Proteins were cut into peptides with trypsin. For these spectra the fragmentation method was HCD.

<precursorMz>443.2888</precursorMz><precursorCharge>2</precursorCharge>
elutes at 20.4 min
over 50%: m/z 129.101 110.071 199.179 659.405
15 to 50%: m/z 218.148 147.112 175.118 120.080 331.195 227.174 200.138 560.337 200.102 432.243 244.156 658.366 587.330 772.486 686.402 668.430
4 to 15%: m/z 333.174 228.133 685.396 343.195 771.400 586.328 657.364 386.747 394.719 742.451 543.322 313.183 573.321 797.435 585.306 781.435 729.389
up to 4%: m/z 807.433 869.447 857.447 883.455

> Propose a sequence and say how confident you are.
- LLVKVDAK: very strong

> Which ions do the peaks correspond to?
y1-H2O 129.101; y1 147.112; a2 199.179; y2-H2O 200.138; y2 218.148; b2 227.174; y3 333.174; int KVD 343.195; y7^2 386.747; y4 432.243; y5 560.337; y6 659.405; b6 668.430; y7 772.486

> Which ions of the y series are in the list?
y1, y2, y3, y4, y5, y6 and y7.

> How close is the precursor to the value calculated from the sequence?
Computed m/z 443.2920, giving -7.3 ppm error.

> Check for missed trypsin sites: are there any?
Yes; the enzyme missed 1, after K4.